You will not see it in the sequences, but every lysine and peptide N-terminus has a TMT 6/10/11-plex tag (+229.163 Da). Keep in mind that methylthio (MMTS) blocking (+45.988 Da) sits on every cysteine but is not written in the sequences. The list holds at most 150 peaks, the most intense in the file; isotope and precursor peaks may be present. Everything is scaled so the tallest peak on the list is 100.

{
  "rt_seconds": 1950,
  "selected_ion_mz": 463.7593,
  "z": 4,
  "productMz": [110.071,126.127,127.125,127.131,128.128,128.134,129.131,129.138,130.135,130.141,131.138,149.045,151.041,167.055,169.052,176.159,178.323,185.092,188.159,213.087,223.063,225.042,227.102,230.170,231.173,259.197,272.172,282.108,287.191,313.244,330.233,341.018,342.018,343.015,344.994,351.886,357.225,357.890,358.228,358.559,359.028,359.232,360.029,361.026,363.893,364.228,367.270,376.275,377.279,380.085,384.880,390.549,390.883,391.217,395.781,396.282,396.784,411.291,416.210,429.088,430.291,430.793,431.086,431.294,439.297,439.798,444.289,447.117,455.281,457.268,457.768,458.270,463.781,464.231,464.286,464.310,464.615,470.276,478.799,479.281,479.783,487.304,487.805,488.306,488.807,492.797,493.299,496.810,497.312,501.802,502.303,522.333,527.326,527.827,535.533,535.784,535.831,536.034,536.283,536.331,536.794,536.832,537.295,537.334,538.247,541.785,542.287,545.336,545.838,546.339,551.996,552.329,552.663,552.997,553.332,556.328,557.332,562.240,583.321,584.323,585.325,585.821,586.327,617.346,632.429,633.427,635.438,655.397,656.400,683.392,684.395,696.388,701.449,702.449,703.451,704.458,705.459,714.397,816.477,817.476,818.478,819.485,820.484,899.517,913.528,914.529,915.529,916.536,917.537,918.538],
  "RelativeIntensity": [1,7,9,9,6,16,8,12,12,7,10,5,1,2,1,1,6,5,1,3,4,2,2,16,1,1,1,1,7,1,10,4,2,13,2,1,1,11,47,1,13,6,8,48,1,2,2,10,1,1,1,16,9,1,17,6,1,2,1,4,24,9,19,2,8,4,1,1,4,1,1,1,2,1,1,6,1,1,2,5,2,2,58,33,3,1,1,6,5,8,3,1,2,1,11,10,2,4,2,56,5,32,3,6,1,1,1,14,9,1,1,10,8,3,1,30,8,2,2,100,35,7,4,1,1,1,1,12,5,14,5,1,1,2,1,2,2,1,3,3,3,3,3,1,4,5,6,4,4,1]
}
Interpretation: GAPEVPDS(+79.97)GKK
Probability: 99%
Competing matches: none close
Molecular formula: C70[13C]12H138N16[15N]3O26P; Matched intensity: 66%; Protein match: Triadin (Trdn, E9Q9K5); Location: 552-562; Species: Mus musculus; Neutral mass: 1851.008 Da; Order not fixed by the main ion series: none
Interpreted peaks: 126.127 [tag reporter]; 127.125 [tag reporter]; 127.131 [tag reporter]; 128.128 [tag reporter]; 128.134 [tag reporter]; 129.131 [tag reporter]; 129.138 [tag reporter]; 130.135 [tag reporter]; 130.141 [tag reporter]; 131.138 [tag reporter]; 185.092 [internal PD-CO]; 213.087 [internal PD]; 227.102 [internal PE]; 230.170 [cleaved tag]; 231.173 [cleaved tag 13C]; 259.197 [a(1)]; 287.191 [b(1)]; 330.233 [a(2)]; 358.228 [b(2)]; 359.232 [b(2) 13C]; 367.270 [y(2)++]; 376.275 [y(1)]; 377.279 [y(1) 13C]; 380.085 [internal PDS(+79.97)]; 390.549 [y(6)+++]; 390.883 [y(6)+++ 13C]; 391.217 [y(6)+++ 13C2]; 395.781 [y(3)++]; 396.282 [y(3)++ 13C]; 396.784 [y(3)++ 13C2]; 430.291 [y(4)-H3PO4++]; 430.793 [y(4)-H3PO4++ 13C]; 431.294 [y(4)-H3PO4++ 13C2]; 455.281 [b(3)]; 470.276 [y(4)-H2O++]; 479.281 [y(4)++]; 479.783 [y(4)++ 13C]; 487.805 [y(5)-H3PO4++]; 488.306 [y(5)-H3PO4++ 13C]; 488.807 [y(5)-H3PO4++ 13C2]; 536.331 [y(6)-H3PO4++]; 536.794 [y(5)++]; 536.832 [y(6)-H3PO4++ 13C]; 537.295 [y(5)++ 13C]; 537.334 [y(6)-H3PO4++ 13C2]; 538.247 [internal PEVPD]; 556.328 [a(4)]; 557.332 [a(4) 13C]; 584.323 [b(4)]; 585.325 [b(4) 13C]; 586.327 [b(4) 13C2]; 655.397 [a(5)]; 656.400 [a(5) 13C]; 683.392 [b(5)]; 684.395 [b(5) 13C]

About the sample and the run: In terms of species, the sample is from Mus musculus. Sample details: strain: C57BL/6J; material: quadriceps muscle; extract: TiO2 phosphopeptide enrichment (acetyl-lysine flow-through); sex: male; mixed groups: young, aged, aged + Corylin, pooled reference. Digestion was done with trypsin. Run on Orbitrap Fusion Lumos.